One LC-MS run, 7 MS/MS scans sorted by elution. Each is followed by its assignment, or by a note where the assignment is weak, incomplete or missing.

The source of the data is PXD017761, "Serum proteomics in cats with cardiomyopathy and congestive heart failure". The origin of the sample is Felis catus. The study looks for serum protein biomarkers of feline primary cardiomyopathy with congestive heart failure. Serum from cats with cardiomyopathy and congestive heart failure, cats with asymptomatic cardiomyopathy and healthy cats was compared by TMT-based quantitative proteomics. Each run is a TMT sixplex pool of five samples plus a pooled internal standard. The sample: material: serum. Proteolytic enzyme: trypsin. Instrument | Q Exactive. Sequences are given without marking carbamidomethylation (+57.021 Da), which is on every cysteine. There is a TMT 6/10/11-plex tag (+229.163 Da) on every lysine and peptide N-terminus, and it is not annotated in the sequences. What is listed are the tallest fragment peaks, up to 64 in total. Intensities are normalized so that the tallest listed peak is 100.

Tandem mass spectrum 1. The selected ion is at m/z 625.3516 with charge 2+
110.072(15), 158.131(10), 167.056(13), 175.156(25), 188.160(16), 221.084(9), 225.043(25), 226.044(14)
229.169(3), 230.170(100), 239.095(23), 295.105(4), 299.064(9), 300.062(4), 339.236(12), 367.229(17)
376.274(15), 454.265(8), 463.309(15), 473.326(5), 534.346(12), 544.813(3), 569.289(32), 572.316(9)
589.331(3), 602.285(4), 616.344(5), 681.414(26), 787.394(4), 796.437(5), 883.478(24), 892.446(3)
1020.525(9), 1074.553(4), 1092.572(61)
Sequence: unidentified

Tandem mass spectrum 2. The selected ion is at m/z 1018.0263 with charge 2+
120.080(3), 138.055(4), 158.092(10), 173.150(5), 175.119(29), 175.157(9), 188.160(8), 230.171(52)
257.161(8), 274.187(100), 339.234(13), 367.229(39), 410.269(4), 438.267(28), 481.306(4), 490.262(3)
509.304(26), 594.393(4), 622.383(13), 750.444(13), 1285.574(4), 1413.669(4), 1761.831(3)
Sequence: HAALQTTSAGSGSFTDVR (90%)
Assigned peaks:
175.119  y1
274.187  y2
490.262  y4
1413.669  y14
367.229  b1
438.267  b2
509.304  b3
622.383  b4
750.444  b5
158.092  y1-NH3
257.161  y2-NH3
339.234  a1
410.269  a2
481.306  a3
594.393  a4
120.080  F immonium
230.171  tag ion

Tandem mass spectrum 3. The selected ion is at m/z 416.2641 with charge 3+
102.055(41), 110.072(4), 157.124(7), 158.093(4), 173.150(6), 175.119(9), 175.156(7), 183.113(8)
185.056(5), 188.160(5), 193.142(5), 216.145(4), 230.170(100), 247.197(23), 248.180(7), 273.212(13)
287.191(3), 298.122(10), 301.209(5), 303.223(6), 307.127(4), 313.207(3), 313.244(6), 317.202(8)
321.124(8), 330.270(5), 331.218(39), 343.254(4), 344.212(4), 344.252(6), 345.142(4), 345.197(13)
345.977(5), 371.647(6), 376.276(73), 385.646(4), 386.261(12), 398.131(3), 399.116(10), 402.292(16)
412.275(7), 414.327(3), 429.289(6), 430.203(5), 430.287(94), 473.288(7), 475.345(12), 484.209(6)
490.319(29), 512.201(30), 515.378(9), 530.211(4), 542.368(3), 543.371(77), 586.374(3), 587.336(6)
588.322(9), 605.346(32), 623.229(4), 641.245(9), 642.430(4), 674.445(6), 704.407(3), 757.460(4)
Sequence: TVLVDNK (99%)
Assigned peaks:
376.276  y1
490.319  y2
605.346  y3
331.218  b1
430.287  b2
543.371  b3
757.460  b5
473.288  y2-NH3
587.336  y3-H2O
588.322  y3-NH3
412.275  b2-H2O
303.223  a1
402.292  a2
515.378  a3
230.170  tag ion

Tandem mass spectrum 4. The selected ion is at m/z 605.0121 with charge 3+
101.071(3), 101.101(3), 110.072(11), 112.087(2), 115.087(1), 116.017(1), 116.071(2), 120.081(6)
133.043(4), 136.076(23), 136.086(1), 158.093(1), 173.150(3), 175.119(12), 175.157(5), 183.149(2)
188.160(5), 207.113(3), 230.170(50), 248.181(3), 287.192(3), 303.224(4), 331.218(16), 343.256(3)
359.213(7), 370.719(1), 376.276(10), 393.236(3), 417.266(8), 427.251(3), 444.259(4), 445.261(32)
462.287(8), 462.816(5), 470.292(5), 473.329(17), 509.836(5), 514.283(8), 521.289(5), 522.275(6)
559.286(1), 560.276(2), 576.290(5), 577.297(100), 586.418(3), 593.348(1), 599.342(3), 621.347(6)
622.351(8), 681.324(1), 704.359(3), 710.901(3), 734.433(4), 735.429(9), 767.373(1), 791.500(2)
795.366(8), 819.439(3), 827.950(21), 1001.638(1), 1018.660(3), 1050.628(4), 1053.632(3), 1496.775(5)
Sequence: YQCNPLYKLR (70%)
Assigned peaks:
175.119  y1
1018.660  y6
509.836  y6++
710.901  y9++
393.236  b1
521.289  b2
681.324  b3
795.366  b4
158.093  y1-NH3
791.500  y4-NH3
1001.638  y6-NH3
767.373  a4
599.342  parent-NH3+++
101.071  Q immonium
112.087  R-NH3 immonium
133.043  C(cam) immonium
136.076  Y immonium
230.170  tag ion

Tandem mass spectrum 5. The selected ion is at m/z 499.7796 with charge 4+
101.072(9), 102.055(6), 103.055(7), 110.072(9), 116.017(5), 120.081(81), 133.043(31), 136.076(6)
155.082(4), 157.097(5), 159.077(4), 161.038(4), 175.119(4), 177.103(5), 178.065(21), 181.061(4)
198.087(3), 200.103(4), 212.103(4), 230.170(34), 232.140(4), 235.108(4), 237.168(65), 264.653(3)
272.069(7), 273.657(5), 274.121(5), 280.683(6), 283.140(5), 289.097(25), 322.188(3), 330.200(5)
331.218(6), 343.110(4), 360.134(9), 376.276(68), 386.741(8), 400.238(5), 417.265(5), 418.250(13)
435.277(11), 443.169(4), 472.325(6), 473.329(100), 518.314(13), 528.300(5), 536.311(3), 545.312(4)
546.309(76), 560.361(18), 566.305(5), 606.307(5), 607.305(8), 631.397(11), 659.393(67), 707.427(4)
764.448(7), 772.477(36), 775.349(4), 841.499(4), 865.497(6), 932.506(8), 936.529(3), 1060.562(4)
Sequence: TSQLLCQATGFSPK (99%)
Assigned peaks:
376.276  y1
473.329  y2
237.168  y2++
560.361  y3
280.683  y3++
707.427  y4
764.448  y5
865.497  y6
936.529  y7
331.218  b1
418.250  b2
546.309  b3
659.393  b4
772.477  b5
932.506  b6
1060.562  b7
400.238  b2-H2O
528.300  b3-H2O
518.314  a3
631.397  a4
159.077  internal TG
200.103  internal QA
235.108  internal FS
274.121  internal LC
289.097  internal CQ
360.134  internal CQA
101.072  Q immonium
120.081  F immonium
133.043  C(cam) immonium
230.170  tag ion

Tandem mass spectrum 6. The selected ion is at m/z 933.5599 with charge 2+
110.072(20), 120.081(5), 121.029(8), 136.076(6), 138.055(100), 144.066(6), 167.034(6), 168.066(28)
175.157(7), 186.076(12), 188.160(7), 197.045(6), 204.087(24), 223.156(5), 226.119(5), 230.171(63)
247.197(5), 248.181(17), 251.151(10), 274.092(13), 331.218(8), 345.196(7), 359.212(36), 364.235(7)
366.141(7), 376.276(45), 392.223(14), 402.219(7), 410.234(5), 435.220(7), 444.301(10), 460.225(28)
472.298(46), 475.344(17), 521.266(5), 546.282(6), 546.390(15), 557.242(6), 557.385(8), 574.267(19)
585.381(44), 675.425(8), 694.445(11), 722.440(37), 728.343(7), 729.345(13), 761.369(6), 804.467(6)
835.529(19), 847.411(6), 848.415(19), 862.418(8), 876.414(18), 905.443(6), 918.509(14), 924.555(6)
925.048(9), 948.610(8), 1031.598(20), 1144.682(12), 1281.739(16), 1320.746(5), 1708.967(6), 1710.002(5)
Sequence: ELLHLLNEEAVK (99%)
Assigned peaks:
376.276  y1
475.344  y2
675.425  y4
804.467  y5
918.509  y6
1031.598  y7
1144.682  y8
1281.739  y9
359.212  b1
472.298  b2
585.381  b3
722.440  b4
835.529  b5
948.610  b6
1320.746  b9
331.218  a1
444.301  a2
557.385  a3
694.445  a4
924.555  parent-H2O++
925.048  parent-NH3++
223.156  internal LH-CO
251.151  internal LH
364.235  internal LLH
110.072  H immonium
230.171  tag ion

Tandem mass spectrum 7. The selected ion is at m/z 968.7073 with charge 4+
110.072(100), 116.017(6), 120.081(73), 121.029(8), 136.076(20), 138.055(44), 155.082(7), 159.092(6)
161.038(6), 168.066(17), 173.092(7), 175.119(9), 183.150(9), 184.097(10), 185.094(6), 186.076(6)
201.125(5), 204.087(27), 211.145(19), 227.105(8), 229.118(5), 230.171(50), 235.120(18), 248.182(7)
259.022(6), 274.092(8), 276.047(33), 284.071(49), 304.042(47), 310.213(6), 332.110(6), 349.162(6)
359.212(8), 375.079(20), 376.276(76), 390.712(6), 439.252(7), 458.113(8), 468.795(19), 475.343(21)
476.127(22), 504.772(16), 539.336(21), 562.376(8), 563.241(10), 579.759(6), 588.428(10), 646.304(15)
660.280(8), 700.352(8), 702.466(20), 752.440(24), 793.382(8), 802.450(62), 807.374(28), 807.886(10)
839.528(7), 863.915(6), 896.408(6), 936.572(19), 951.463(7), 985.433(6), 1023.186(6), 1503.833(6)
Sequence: none found